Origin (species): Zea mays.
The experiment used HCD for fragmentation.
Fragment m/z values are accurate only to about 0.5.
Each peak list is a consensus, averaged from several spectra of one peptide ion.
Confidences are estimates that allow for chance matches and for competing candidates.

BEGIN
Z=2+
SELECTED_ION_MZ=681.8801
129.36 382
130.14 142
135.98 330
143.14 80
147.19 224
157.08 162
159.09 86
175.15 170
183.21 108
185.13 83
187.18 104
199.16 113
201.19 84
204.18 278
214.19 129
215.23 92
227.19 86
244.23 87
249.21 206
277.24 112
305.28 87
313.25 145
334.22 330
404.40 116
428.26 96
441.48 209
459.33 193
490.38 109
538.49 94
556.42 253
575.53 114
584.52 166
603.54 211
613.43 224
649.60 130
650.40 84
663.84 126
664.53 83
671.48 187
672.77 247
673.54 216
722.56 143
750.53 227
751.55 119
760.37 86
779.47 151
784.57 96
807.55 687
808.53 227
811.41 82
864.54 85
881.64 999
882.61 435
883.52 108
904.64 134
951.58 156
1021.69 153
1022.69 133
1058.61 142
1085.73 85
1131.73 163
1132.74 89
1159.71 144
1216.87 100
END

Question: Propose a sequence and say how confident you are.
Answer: RGYLLFGPPGTGK
Confidence: 99%

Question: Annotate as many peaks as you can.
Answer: b_7+ at 807.55, a_1+ or y_1-H2O+ at 129.36, imm(Y) at 135.98, y_2+ at 204.18, y_6+ at 556.42, b_6+ at 750.53, b_7+ 13C at 808.53, y_1+ at 147.19, y_7+ at 613.43, b_5+ at 603.54, y_5+ at 459.33, y_11-H2O+ or a_11+ at 1131.73, b_11+ at 1159.71, a_6+ at 722.56, b_10+ at 1058.61, b_8+ at 904.64, b_2+ at 214.19, b_6+ 13C at 751.55, y_11++ or a_5+ at 575.53, b_4+ at 490.38, y_2-NH3+ at 187.18, b_12+ at 1216.87, y_3+ at 305.28, y_8+ at 760.37

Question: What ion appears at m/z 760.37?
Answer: The peak at m/z 760.37 comes from y_8+, that is, the last 8 residues (FGPPGTGK), charge 1+.